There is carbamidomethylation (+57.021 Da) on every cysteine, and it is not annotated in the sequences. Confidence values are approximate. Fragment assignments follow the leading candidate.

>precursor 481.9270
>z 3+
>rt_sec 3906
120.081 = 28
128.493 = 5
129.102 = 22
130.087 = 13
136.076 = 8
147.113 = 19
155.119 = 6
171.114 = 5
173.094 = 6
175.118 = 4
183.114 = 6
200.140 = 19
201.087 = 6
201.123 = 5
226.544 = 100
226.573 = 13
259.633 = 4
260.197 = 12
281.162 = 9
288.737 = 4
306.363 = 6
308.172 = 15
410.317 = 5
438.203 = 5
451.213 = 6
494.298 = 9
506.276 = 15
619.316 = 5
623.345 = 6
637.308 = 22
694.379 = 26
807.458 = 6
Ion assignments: 120.081 is immonium F; 694.379 is y6; 637.308 is b6; 129.102 is y1-18; 147.113 is y1; 308.172 is b3; 506.276 is b5; 130.087 is y1-17; 260.197 is y2; 494.298 is y4; 623.345 is y5; 201.087 is int. AE; 807.458 is y7; 173.094 is int. AE-28; 171.114 is b2
Leading candidate: GIHPTMIAESFLK
Match confidence: high
Modifications: none
Formula: C66H106N16O18S
Theoretical neutral mass: 1442.7592 Da
Error: -0.0 ppm
Cleavages seen: 9 of 12
Protein: T-complex protein 1 subunit delta (FOMPIDRAFT_1132484, S8DW79)
Protein positions: 97-109
Measured neutral mass: 1442.759 Da

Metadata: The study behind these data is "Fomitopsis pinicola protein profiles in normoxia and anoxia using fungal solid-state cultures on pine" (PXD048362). Biological source: Fomitopsis pinicola. Digestion was done with trypsin. Mass spectrometer: Orbitrap Exploris 480.